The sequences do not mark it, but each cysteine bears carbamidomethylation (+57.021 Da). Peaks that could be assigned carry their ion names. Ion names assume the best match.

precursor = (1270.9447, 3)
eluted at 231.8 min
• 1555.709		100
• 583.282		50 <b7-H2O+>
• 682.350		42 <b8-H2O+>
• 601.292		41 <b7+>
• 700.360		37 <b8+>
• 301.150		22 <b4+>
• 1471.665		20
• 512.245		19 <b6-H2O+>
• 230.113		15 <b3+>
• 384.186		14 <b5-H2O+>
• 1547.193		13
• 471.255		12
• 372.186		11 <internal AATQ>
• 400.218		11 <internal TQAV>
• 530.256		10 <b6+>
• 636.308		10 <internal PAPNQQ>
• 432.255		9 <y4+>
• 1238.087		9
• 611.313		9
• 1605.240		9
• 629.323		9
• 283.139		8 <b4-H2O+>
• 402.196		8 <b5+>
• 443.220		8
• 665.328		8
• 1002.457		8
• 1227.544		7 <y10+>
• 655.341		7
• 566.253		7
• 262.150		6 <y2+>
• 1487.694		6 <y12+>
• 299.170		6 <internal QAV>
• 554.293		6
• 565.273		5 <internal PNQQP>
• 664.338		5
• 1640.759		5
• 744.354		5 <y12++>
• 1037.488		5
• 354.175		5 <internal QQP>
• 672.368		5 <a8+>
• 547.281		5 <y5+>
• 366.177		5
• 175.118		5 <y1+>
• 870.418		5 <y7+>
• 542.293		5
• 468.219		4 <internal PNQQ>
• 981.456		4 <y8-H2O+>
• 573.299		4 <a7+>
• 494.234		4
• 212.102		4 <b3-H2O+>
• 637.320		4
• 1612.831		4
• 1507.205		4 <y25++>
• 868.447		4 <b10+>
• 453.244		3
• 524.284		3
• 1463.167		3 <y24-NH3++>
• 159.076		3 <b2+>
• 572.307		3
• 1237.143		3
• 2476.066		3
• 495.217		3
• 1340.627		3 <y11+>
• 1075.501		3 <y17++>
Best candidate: SAAATQAVPAPNQQPEVFCNQIFINNEWHDAVSR at M+1 (prob. 0.90)
Molecular formula: C166H249N49O53S
Calculated mass: 3808.8016 Da
Matched intensity: 59%
Bond coverage: 18 of 33
Protein match: Aldehyde dehydrogenase, mitochondrial (ALDH2, P05091)
Position in protein: 18-51
Measured neutral mass: 3809.812 Da (M+1 peak)
Order taken from the database: S1-A2, P11-V17, F18-I22, N25-E27, W28-H29, A31-V32

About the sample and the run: The sample under study is from Homo sapiens. Sample conditions: material: primary fallopian tube epithelial cells. The method of fragmentation was HCD.